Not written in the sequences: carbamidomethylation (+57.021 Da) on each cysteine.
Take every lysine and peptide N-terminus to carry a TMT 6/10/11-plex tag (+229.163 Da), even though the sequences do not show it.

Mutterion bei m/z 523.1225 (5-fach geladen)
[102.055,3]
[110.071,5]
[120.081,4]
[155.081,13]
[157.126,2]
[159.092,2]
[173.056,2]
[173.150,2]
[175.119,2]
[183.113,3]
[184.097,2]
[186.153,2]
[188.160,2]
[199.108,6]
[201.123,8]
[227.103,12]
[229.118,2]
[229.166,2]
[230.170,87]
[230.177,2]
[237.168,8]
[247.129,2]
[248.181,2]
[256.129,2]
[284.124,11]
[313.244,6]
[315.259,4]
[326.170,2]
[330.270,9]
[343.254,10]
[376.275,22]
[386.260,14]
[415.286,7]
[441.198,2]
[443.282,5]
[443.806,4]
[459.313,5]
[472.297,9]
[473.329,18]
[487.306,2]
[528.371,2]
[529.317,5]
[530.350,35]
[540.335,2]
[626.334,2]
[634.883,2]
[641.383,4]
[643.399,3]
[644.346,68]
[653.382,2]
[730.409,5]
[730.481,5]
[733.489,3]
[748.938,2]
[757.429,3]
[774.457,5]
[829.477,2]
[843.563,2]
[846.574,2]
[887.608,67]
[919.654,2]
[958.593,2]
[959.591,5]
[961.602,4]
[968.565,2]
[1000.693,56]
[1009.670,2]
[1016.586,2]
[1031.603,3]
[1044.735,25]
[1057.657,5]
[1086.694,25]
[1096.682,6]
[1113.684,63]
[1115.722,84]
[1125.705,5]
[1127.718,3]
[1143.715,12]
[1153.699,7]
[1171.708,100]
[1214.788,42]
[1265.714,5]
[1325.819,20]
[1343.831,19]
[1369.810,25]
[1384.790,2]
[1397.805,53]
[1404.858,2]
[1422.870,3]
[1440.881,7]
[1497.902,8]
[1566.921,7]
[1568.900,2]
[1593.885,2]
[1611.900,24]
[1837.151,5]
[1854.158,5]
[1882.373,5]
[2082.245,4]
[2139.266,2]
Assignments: 376.275 = y1, 473.329 = y2, 237.168 = y2++, 530.350 = y3, 887.608 = y4, 1000.693 = y5, 1115.722 = y6, 1214.788 = y7, 1343.831 = y8, 1440.881 = y9, 1497.902 = y10, 343.254 = b1, 472.297 = b2, 529.317 = b3, 644.346 = b4, 757.429 = b5, 1171.708 = b7, 634.883 = b8++, 1397.805 = b9, 748.938 = b10++, 1611.900 = b11, 2082.245 = b13, 2139.266 = b14, 1325.819 = y8-H2O, 1422.870 = y9-H2O, 1837.151 = y11-H2O, 626.334 = b4-H2O, 1096.682 = b6-H2O, 1153.699 = b7-H2O, 1593.885 = b11-H2O, 315.259 = a1, 1143.715 = a7, 1369.810 = a9, 155.081 = int GP, 173.056 = int GD, 199.108 = int PE-CO, 201.123 = int DL-CO, 227.103 = int PE, 229.118 = int DL, 284.124 = int GPE, 326.170 = int PEV, 415.286 = int KG, 441.198 = int PEVD, 528.371 = int LKG, 641.383 = int KGPE, 643.399 = int GDLK, 102.055 = immonium E, 230.170 = cleaved tag
Candidate: LEGDLKGPEVDIKGPK (very strong)
Chemical formula: C107[13C]16H207N23[15N]4O33
Calculated monoisotopic mass: 2610.5768 Da
Precursor error: -0.3 ppm
Share of listed intensity explained: 76%
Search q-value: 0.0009

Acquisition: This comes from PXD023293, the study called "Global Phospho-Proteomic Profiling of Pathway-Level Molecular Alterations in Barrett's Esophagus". The sample was taken from Homo sapiens. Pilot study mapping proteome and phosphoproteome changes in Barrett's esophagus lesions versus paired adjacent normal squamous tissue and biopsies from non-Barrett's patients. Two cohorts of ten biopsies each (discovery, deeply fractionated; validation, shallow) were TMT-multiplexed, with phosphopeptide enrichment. Recorded for this sample: material: esophageal biopsy; multiplexed: Barrett's esophagus, paired adjacent normal and non-Barrett's control biopsies. The enzyme used for digestion was trypsin. The mass spectrometer used for acquisition was Q Exactive HF-X. Charge deconvolution was applied to those fragments whose charge was readable.